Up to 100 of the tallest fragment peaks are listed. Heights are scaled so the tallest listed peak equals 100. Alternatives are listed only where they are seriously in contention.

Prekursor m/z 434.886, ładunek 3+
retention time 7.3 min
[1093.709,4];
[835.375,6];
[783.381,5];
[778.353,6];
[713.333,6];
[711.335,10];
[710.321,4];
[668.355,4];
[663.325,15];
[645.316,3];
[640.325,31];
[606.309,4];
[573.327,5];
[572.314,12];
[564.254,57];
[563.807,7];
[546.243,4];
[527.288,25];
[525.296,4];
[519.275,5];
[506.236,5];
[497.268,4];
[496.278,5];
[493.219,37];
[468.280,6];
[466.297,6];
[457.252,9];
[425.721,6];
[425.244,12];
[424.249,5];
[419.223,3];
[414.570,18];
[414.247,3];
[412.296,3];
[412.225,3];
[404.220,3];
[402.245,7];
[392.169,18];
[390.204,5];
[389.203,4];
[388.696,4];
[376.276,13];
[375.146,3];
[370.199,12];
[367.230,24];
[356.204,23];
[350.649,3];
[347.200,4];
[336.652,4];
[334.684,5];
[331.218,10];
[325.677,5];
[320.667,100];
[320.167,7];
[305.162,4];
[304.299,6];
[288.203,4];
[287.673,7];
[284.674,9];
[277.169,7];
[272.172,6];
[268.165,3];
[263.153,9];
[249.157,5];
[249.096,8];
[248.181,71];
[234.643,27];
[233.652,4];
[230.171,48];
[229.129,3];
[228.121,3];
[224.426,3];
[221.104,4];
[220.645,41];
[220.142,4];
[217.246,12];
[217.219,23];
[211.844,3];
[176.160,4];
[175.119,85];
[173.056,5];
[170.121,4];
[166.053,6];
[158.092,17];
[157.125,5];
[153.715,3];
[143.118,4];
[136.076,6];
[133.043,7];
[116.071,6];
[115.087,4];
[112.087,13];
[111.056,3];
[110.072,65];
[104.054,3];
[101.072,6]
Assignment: (tmt)-THGDVATGC(cam)R
Assignment confidence: near certain, 99%
PTMs: a TMT 6/10/11-plex tag on the N-terminus and carbamidomethylation on C9; Bond coverage: 8 of 9; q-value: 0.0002; Protein: Laminin subunit beta 3 (Lamb3, A0ABK0LR79); Residues: 564-573; Protein's organism: Rattus norvegicus; Order not fixed by the main ion series: G8-C9
Ion assignments: 110.072 = immonium H, 112.087 = immonium R-NH3, 133.043 = immonium C(cam), 158.092 = y1-NH3, 173.056 = internal GD, 175.119 = y1, 230.171 = cleaved tag, 234.643 = b2^2+, 263.153 = b3^2+, 320.667 = b4^2+, 331.218 = b1, 370.199 = b5^2+, 375.146 = y3-NH3, 392.169 = y3, 468.280 = b2, 493.219 = y4, 525.296 = b3, 546.243 = y5-H2O, 564.254 = y5, 640.325 = b4, 645.316 = y6-H2O, 663.325 = y6, 778.353 = y7, 835.375 = y8

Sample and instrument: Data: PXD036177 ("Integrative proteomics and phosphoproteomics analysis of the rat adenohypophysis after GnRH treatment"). Source organism: Rattus norvegicus. Experimental condition: material: adenohypophysis; multiplexed conditions: negative control and GnRH (gonadorelin) treated. The peptides come from proteins digested with trypsin. Run on Q Exactive HF, fragmented with HCD.